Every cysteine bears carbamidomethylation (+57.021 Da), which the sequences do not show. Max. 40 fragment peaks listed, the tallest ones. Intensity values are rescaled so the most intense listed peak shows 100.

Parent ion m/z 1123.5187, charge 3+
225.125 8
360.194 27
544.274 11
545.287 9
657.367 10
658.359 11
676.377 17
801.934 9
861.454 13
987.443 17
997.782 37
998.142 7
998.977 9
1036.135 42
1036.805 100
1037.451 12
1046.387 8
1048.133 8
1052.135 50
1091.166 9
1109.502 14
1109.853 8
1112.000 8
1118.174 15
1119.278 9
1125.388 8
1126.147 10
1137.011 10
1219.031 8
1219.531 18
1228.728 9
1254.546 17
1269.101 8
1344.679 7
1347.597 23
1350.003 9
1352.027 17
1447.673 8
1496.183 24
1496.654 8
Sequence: ITYPSLWANTCCSHPLYNDIEMNGVEGVK
Estimated probability: 0.60
Also possible: -
Identified fragments: [(1219.031, "y21++"), (1254.546, "y22++"), (1347.597, "y23++"), (1447.673, "y25++"), (1496.183, "y26++"), (861.454, "b7"), (360.194, "b3-H2O"), (544.274, "b5-H2O"), (657.367, "b6-H2O"), (1219.531, "y21++ M+1")]

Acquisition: Sample: Adineta vaga. The enzyme used for digestion was trypsin. Recorded on timsTOF Pro.